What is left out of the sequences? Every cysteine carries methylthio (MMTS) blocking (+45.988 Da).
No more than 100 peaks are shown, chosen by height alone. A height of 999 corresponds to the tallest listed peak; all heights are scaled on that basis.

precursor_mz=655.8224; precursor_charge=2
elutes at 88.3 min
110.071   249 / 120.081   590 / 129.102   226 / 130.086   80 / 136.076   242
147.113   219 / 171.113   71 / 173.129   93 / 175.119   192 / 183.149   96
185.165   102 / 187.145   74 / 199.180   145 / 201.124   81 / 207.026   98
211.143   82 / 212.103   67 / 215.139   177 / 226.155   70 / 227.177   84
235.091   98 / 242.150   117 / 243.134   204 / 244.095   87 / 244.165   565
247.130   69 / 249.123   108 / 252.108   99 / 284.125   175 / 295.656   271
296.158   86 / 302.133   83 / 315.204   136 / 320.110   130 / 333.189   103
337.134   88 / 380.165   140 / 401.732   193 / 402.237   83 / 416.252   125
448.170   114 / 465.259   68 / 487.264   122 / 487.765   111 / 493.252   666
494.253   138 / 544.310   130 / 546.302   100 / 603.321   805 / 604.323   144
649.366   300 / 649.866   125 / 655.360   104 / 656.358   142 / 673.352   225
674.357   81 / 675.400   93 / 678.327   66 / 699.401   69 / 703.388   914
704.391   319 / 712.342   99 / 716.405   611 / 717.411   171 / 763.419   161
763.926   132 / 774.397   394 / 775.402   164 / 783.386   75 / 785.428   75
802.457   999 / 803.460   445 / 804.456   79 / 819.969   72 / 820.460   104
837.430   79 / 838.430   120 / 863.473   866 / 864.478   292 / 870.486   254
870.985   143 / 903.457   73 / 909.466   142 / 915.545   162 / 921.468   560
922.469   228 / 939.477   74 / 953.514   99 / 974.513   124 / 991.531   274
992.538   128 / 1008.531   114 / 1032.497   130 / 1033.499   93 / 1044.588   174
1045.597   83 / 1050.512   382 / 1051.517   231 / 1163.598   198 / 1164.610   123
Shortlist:
1) CGLQFLGNVASR | 0.99
Molecular formula: C55H91N17O16S2 | Calculated mass: 1309.6271 Da | Share of listed intensity explained: 25% | Backbone bonds with an ion: 8 of 11 | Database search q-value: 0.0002 | Source protein: Ataxin-10 (Atxn10, Q9ER24) | Position in protein: 134-145 | Species: Rattus norvegicus | Measured neutral mass: 1309.630 Da | Stretches of unproven order: C1-G2, N8-V9, A10-S11
Peak assignments:
imm F: 120.08
y1: 175.12
b2: 207.03
b3: 320.11
y3: 333.19
b4: 448.17
y9-18^2: 487.26
y9-18^2 M+1: 487.77
y5: 546.30
y6: 603.32
y6 M+1: 604.32
y7: 716.41
y7 M+1: 717.41
y8: 863.47
y8 M+1: 864.48
y9-17: 974.51
y9: 991.53
y9 M+1: 992.54

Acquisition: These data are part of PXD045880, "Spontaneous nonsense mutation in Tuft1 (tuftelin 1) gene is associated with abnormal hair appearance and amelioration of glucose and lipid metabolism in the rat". Sample organism: Rattus norvegicus. Recorded for this sample: strain: BXH6 recombinant inbred; material: liver; genotype: wild type. Protein digestion was performed with trypsin. Measured on Orbitrap Exploris 480 (HCD).